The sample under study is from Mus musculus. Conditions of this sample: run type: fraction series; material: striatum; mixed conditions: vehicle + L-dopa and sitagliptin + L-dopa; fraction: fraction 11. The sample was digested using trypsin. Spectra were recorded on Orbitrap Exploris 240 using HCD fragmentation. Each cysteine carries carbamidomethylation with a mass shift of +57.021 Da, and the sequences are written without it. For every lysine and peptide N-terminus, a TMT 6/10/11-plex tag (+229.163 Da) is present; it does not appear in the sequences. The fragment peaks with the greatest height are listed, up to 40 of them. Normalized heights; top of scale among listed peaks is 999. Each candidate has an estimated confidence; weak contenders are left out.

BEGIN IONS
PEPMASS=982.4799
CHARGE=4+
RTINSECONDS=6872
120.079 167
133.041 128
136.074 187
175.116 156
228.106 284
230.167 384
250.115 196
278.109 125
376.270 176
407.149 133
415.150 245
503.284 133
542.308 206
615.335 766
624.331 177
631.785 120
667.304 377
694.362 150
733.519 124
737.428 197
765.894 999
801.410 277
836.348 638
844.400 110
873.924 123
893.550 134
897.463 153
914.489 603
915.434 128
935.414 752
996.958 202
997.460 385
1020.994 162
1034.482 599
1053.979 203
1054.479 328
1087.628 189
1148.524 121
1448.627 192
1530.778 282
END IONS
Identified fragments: {"376.270": "y1", "733.519": "y2", "893.550": "y3", "1087.628": "y5", "624.331": "y6^2", "1530.778": "y8", "765.894": "y8^2", "801.410": "y9^2", "1020.994": "y12^2", "836.348": "b5", "935.414": "b6", "1034.482": "b7", "1148.524": "b8", "1448.627": "b11", "415.150": "internal-NNAD", "120.079": "imm F", "133.041": "imm C(cam)", "136.074": "imm Y", "230.167": "whole tag"}
Possible sequences:
1. DNFDDVVNNADIILVEFYAPWCGHCKK, very likely, 90%
Mods: only the fixed ones | Chemical formula: C169[13C]12H271N40[15N]3O50S2 | Explained intensity: 54% | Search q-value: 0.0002 | Organism: Mus musculus | Stretches of unproven order: D1-D5, N9-D11, I12-V15, E16-Y18, P20-W21, G23-H24